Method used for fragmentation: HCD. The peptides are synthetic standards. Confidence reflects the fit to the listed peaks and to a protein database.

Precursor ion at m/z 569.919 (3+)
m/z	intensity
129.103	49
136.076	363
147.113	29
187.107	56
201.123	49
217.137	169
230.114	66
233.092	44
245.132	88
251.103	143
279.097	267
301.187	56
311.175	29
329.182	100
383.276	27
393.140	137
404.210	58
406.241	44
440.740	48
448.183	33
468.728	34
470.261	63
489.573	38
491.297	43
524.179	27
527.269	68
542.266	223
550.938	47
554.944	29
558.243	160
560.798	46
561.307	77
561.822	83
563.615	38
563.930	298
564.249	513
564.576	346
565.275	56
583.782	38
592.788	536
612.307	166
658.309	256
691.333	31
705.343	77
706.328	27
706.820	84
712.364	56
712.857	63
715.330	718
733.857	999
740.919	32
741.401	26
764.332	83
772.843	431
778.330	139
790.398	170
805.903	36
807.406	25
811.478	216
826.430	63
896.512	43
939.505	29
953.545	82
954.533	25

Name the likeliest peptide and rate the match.
1. YDNMTFEGEFKNGR	99%

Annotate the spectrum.
136.08: imm. Y; 251.10: a2+; 279.10: b2+; 311.18: y5++; 393.14: b3+; 404.21: y7++; 468.73: y8++; 524.18: b4+; 542.27: y9++; 564.25: precursor-NH3+++; 583.78: y10-H2O++; 592.79: y10++; 658.31: y11++; 706.33: y12-H2O++; 706.82: y12-NH3++; 715.33: y12++; 764.33: y13-NH3++; 772.84: y13++; 807.41: y7+